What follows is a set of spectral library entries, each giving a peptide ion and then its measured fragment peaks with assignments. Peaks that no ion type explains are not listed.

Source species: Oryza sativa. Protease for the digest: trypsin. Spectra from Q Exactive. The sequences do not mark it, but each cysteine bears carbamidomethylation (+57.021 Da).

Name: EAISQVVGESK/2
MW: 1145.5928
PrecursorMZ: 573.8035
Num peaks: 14
101.071 24 Imm-Q
102.055 18 a1
129.102 56 y1-H2O
130.087 13 y1-NH3
147.113 26 y1
173.092 94 a2
183.075 19 b2-H2O
201.086 82 b2
234.145 30 y2
296.162 16 b3-H2O
420.211 56 y4
519.277 57 y5
618.347 24 y6
833.438 100 y8
Confidence in the match: 99%